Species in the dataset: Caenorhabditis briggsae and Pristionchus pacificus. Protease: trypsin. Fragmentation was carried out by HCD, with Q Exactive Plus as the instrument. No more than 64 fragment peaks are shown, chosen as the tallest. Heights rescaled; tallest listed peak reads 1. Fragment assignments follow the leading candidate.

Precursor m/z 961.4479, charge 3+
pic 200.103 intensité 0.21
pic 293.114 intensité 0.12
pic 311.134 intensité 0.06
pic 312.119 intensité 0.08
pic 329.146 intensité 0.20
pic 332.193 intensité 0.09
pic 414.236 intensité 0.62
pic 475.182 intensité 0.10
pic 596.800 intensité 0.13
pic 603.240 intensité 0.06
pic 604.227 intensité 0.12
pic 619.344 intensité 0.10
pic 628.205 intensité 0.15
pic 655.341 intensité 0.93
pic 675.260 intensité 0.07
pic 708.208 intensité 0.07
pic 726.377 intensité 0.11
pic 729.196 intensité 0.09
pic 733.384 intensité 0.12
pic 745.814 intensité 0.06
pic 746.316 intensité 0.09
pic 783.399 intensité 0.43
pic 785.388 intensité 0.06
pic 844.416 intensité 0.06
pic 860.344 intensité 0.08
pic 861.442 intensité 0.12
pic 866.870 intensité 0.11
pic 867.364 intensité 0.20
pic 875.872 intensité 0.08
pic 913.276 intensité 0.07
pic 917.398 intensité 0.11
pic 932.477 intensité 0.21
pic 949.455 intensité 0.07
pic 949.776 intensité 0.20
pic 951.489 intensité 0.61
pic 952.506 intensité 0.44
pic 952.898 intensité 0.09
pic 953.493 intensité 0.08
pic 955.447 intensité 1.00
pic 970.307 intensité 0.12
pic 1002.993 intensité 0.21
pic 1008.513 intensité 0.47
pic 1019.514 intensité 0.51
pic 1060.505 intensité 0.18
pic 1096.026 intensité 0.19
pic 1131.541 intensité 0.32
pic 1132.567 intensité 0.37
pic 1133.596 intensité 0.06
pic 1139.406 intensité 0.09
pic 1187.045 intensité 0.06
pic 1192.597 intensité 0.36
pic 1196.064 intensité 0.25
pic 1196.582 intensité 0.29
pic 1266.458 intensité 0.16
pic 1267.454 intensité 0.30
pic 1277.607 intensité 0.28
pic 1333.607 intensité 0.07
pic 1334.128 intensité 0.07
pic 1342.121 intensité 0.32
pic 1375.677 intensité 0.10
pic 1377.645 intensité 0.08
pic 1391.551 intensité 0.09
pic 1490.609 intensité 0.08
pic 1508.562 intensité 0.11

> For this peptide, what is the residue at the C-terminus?
K, that is, lysine.

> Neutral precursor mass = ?
Subtract 1.00728 from the m/z and multiply the result by 3: 2881.322 Da.

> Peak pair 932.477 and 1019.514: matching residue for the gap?
Spacing 87.037 -> serine (S), residue mass 87.032.

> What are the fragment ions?
y4 332.193
y7 619.344
y8 733.384
y9 861.442
y10 932.477
y11 1019.514
y14 1375.677
y19^2 1002.993
y20^2 1060.505
y21^2 1096.026
y22^2 1131.541
y23^2 1196.064
y24^2 1277.607
y25^2 1342.121
y26^2 1377.645
b2 200.103
b3 329.146
b15^2 875.872
y9-17 844.416
y25-17^2 1333.607
b3-18 311.134
b3-17 312.119
b4-17 475.182
b5-18 603.240
b5-17 604.227
b6-17 675.260
b8-18 860.344
b12-17 1391.551
b13-17^2 745.814
b15-18^2 866.870
b15-17^2 867.364
prec-18^3 955.447
internal EY 293.114
b13-17^2 iso1 746.316

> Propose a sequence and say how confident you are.
QAEYEAADMRDQVNELSAQNSSLGGAK [99%]

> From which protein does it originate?
Unc-54 (WBGene00117763, A0A2A6B7G8, Pristionchus pacificus), residues 1720 to 1746.

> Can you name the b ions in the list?
b2, b3 and b15.